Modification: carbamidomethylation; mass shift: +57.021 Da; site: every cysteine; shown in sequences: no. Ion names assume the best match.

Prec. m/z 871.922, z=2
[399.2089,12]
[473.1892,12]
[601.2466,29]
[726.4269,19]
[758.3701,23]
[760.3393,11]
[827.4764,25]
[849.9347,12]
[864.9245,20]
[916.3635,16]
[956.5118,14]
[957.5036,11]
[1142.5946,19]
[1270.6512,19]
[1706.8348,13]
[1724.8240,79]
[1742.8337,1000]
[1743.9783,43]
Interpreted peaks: 399.2089 -> y3 +SHR | 726.4269 -> y5 +K[+86.0368]I | 827.4764 -> y6 +T | 956.5118 -> y7 +E | 1142.5946 -> y8 +W | 1270.6512 -> y10 +GA | 473.1892 -> b4 | 601.2466 -> b6 +GA | 916.3635 -> b8 +WE | 1742.8337 -> p
Assignment: EVDEGAWETK[+86.0368]ISHR 0.40
Observed mass: 1741.829 Da

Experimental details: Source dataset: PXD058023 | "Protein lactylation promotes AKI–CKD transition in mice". Taxon: Mus musculus. The sample: material: kidney. The enzyme used for digestion was trypsin. Data acquired on timsTOF Pro. The peak lists were processed by MaxQuant, which moves fragments of known charge to their 1+ m/z.